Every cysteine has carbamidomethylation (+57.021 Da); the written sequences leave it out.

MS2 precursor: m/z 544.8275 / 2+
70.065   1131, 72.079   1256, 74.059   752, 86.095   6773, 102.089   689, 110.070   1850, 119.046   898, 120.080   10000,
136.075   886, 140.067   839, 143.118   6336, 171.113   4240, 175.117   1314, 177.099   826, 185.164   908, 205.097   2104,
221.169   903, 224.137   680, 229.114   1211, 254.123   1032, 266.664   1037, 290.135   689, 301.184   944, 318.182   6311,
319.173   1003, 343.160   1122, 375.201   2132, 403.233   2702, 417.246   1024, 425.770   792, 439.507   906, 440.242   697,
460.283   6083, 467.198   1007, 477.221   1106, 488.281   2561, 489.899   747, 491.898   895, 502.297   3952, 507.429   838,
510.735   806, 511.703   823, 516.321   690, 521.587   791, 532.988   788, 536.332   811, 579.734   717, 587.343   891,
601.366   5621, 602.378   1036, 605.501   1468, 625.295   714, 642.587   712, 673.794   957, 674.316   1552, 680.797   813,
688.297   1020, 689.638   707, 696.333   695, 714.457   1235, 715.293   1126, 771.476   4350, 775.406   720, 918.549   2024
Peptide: GLFGLVVLDR [near certain]
Modifications: none; Mass error: +1.3 ppm; Matched intensity: 58%; Bond coverage: 8 of 9; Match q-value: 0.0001; Stretches of unproven order: L8-D9
Assignments:
immonium V 72.079
immonium L/I 86.095
immonium F 120.080
a2 143.118
b2 171.113
y1 175.117
int. FG 205.097
y5(2+) 301.184
b3 318.182
b4 375.201
y3 403.233
b5 488.281
y4 502.297
y9(2+) 516.321
y5 601.366
y6 714.457
y7 771.476
y8 918.549

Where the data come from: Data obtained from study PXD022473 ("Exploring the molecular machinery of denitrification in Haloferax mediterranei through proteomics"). Species sampled: Haloferax mediterranei ATCC 33500. Enzyme: trypsin. For these spectra the fragmentation method was CID.